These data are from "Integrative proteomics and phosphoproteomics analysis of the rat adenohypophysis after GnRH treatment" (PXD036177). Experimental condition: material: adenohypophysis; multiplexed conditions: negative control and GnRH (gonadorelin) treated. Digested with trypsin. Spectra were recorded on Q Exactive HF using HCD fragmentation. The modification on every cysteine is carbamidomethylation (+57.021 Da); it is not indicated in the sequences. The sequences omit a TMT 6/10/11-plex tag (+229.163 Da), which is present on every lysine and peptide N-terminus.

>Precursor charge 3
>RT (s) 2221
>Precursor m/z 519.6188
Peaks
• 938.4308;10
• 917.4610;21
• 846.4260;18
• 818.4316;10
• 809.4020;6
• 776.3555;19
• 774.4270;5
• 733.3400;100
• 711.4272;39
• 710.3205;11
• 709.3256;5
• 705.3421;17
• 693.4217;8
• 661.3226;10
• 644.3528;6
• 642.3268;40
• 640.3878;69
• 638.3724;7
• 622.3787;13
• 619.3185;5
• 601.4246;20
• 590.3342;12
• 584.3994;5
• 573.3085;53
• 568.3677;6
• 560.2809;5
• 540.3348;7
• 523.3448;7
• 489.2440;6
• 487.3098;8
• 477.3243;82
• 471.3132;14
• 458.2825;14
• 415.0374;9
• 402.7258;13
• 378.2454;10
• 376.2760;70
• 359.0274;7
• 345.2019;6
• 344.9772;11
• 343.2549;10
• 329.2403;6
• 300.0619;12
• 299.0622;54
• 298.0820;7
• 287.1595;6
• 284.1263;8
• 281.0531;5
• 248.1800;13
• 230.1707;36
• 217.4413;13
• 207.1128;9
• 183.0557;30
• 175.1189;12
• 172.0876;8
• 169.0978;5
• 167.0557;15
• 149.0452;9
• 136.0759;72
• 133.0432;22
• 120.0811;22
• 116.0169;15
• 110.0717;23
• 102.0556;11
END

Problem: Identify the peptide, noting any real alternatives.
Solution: DIDCIAYTK
Confidence in the match: confident

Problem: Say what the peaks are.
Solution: {"133.0432": "immonium C(cam)", "136.0759": "immonium Y", "230.1707": "cleaved tag", "345.2019": "b1", "376.2760": "y1", "458.2825": "b2", "477.3243": "y2", "573.3085": "b3", "622.3787": "y3-H2O", "640.3878": "y3", "705.3421": "a4", "711.4272": "y4", "733.3400": "b4", "818.4316": "a5", "846.4260": "b5", "917.4610": "b6"}

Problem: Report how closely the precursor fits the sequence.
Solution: Computed m/z 519.6180, giving +1.5 ppm error.

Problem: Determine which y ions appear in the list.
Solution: y1, y2, y3 and y4.